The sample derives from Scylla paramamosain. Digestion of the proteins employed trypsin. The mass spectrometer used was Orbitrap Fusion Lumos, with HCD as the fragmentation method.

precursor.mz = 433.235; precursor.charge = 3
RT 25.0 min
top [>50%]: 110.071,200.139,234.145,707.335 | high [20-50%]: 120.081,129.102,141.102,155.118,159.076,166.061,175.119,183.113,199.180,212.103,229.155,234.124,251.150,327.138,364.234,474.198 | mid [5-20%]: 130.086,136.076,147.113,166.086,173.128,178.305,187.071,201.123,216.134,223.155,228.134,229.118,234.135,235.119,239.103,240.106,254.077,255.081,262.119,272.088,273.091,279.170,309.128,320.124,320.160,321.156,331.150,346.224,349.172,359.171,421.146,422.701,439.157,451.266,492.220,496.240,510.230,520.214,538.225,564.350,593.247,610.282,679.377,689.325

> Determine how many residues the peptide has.
The peptide has 11 residues.

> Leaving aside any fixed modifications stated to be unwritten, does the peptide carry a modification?
The answer is no.

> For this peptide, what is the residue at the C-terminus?
K, lysine.

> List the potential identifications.
NIIIHPNFDSK, probability 99%

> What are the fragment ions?
110.07 -> H immonium, 120.08 -> F immonium, 129.10 -> y1-H2O, 130.09 -> y1-NH3, 147.11 -> y1, 166.09 -> y3-H2O++, 200.14 -> a2, 216.13 -> y2-H2O, 228.13 -> b2, 234.15 -> y2, 349.17 -> y3, 359.17 -> internal PNF, 364.23 -> internal IIH, 422.70 -> y7++, 474.20 -> internal PNFD, 496.24 -> y4, 610.28 -> y5, 689.33 -> y6-H2O, 707.34 -> y6